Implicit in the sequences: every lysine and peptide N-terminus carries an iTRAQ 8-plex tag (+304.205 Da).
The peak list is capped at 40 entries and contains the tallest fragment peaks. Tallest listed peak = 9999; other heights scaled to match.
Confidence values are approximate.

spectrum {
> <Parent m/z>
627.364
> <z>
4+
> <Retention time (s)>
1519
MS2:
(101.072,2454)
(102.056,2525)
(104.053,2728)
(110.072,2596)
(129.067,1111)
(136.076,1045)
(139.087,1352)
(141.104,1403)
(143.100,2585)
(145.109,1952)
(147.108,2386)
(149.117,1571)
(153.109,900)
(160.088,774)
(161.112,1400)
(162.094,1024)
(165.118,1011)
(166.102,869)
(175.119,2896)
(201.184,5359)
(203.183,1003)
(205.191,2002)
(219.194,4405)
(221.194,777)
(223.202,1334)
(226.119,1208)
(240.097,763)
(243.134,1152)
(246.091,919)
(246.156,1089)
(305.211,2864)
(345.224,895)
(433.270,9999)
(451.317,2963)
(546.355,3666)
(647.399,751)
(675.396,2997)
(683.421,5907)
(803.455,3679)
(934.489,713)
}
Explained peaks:
y1: 175.119
y2: 246.156
y3: 345.224
y6: 683.421
b1: 433.270
b2: 546.355
b3: 675.396
b4: 803.455
b5: 934.489
a3: 647.399
PQ internal: 226.119
LE internal: 243.134
MN internal: 246.091
immonium Q: 101.072
immonium E: 102.056
immonium M: 104.053
whole tag: 305.211
Best match: QLEQMNLTEKPQLVAR
Estimated probability: 0.99
Modified residues: only the fixed ones | Chemical formula: C95[13C]14H188N30[15N]2O32S | Share of listed intensity explained: 53% | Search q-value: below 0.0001 | Precursor neutral mass: 2505.427 Da | Stretches of unproven order: N6-K10, P11-L13

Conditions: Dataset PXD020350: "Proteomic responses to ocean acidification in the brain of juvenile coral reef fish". Taxon: Acanthochromis polyacanthus. Conditions of this sample: material: whole brain; time: juvenile, 5 weeks old; extract: protein, tryptic peptides, SCX fractionated; mixed channels: control and elevated CO2 (short-term, long-term, inter-generational) for sensitive and tolerant parental phenotypes. The proteins underwent trypsin digestion. The mass spectrometer used for acquisition was Q Exactive HF.